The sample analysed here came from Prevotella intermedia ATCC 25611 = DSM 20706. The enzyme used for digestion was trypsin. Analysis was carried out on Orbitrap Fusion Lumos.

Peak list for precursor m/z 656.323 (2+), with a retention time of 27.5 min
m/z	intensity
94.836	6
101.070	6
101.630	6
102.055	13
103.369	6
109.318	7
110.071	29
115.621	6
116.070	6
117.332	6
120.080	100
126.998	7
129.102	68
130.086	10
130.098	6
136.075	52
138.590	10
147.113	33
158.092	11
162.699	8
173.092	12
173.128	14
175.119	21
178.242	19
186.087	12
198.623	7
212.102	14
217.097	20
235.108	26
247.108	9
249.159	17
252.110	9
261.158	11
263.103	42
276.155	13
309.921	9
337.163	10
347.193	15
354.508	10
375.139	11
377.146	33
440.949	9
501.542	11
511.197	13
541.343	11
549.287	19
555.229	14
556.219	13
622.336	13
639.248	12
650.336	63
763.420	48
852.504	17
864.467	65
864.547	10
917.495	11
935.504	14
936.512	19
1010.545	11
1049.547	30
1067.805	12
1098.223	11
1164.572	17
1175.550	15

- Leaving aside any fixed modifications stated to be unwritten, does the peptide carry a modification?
  Negative.

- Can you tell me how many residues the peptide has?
  Number of residues: 12.

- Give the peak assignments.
  y1 +K (147.11) | y2 +E (276.16) | y3 +A (347.19) | y5 +TT (549.29) | y6 +T (650.34) | y7 +I (763.42) | y8 +T (864.47) | y9 +A (935.50) | y10 +N (1049.55) | y11 +D (1164.57) | b2 +FD (263.10) | b3 +N (377.15) | y1-18 (129.10) | y1-17 (130.09) | y9-18 (917.50) | a2 (235.11) | int. NA-28 (158.09) | int. AT (173.09) | int. NA (186.09) | immonium E (102.06) | immonium F (120.08)

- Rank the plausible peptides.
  {"FDNATITTTAEK": "99%"}

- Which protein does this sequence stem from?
  50S ribosomal protein L7/L12 (CUB97_02415, A0A2M8MB88), residues 311 to 322 (not unique: other genes encoding it, 7).

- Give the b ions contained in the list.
  b2 and b3.

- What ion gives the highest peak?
  m/z 120.080: immonium F, the immonium ion of phenylalanine.

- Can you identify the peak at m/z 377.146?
  At m/z 377.146: b3, corresponding to the first 3 residues (FDN), charge 1+.